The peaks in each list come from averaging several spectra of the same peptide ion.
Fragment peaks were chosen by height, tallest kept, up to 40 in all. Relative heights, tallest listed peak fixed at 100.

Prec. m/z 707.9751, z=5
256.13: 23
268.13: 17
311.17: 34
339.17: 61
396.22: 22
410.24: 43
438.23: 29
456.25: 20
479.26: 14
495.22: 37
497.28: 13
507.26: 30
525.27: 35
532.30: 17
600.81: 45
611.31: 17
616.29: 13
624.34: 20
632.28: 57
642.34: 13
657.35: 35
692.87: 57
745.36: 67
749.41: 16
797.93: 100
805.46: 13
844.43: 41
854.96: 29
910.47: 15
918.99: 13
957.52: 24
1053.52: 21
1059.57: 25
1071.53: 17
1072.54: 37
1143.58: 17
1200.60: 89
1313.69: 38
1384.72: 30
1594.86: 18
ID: EVGAVSVVDNTFLSPALQNPLALGADLVLHSC[Carbamidomethyl]TK (0.99)
Theoretical neutral mass: 3534.8392 Da | Matched intensity: 91% | Backbone bonds with an ion: 18 of 33 | Protein match: Cystathionine gamma-synthase (metB, P00935) | Location: 165-198 | Residues whose order the peaks leave open: E1-V5, S6-V7, V8-T11, F12-S14, P15-L17, S31-K34
Matched peaks:
495.22	y(4)+
632.28	y(5)+
745.36	y(6)+
844.43	y(7)+
957.52	y(8)+
479.26	y(8)++
1072.54	y(9)+
1143.58	y(10)+
1200.60	y(11)+
600.81	y(11)++
1313.69	y(12)+
657.35	y(12)++
1384.72	y(13)+
692.87	y(13)++
749.41	y(14)++
1594.86	y(15)+
797.93	y(15)++
532.30	y(15)+++
854.96	y(16)++
918.99	y(17)++
1059.57	y(20)++
456.25	b(5)+
642.34	b(7)+
1071.53	b(11)+
910.47	y(17)-NH3++
268.13	b(3)-H2O+
339.17	b(4)-H2O+
438.23	b(5)-H2O+
525.27	b(6)-H2O+
624.34	b(7)-H2O+
1053.52	b(11)-H2O+
256.13	int(SPA)
396.22	int(NPLA)
410.24	int(PALQ)

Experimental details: The specimen is from Escherichia coli. The fragments were produced by HCD.